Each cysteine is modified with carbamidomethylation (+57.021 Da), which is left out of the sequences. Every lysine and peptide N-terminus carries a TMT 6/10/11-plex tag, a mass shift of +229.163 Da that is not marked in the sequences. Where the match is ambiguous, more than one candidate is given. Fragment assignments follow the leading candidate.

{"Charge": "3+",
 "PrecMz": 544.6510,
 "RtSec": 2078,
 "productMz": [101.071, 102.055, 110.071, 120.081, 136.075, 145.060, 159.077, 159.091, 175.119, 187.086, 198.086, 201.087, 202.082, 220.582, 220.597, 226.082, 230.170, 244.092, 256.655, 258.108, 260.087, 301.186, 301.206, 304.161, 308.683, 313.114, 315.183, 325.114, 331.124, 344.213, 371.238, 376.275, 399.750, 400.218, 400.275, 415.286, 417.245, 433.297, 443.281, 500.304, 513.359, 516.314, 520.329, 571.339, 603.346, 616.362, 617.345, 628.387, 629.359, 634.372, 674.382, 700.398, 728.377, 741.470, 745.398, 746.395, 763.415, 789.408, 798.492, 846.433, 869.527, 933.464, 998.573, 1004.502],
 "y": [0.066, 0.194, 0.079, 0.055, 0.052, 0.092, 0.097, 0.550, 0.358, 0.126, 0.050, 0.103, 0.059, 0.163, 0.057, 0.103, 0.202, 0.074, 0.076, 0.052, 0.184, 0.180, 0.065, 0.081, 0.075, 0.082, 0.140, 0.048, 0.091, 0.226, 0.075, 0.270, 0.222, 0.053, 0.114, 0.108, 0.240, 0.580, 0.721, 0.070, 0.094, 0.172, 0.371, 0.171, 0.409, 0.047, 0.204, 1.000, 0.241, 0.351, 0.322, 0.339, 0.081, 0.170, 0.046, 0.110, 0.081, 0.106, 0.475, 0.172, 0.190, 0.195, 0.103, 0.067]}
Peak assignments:
628.387 b4
433.297 y2
798.492 b6
520.329 y3
634.372 y4
376.275 y1
617.345 y4-NH3
230.170 whole tag
102.055 Imm-E
869.527 b7
741.470 b5
400.275 b2
746.395 y5-NH3
415.286 y2-H2O
998.573 b8
513.359 b3
331.124 int. ENS
313.114 int. ENS-H2O
763.415 y5
308.683 y4-H2O²⁺
301.206 b1
258.108 int. GAE
616.362 y4-H2O
745.398 y5-H2O
Best match: AVLDIGAENSGK
Posterior probability: 0.99
Elemental formula: C65[13C]8H124N16[15N]2O23
Share of listed intensity explained: 43%
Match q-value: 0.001
Measured neutral mass: 1630.931 Da
Termini: one end was not made by the enzyme

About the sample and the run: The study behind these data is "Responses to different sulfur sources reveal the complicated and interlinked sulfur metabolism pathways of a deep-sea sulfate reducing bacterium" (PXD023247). Species of origin: Oceanidesulfovibrio marinus. The sample: run type: fraction series; strain: CS1; material: cells. Cleaved with trypsin. Precursors were fragmented using HCD; instrument: Q Exactive Plus.